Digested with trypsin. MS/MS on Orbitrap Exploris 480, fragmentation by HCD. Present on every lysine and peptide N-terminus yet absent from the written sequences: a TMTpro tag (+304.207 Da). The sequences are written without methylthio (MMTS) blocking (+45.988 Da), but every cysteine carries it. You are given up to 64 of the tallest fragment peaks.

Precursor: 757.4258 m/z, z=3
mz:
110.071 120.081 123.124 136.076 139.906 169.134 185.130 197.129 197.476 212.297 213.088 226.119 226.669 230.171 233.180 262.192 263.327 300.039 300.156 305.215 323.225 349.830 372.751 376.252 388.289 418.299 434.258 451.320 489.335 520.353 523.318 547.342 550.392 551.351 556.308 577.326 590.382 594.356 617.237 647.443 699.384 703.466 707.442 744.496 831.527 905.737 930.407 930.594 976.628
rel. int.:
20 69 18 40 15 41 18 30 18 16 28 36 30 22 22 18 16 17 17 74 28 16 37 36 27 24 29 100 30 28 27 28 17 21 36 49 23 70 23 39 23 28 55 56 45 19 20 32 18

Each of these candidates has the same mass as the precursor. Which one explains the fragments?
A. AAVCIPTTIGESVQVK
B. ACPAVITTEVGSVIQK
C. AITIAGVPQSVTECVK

AITIAGVPQSVTECVK, listed as C.

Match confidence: very high
Fragment ions:
mz,ion
451.32,y1
305.22,cleaved tag
831.53,b6
376.25,b1
930.59,b7
489.34,b2
703.47,b4
699.38,y3
590.38,b3
550.39,y2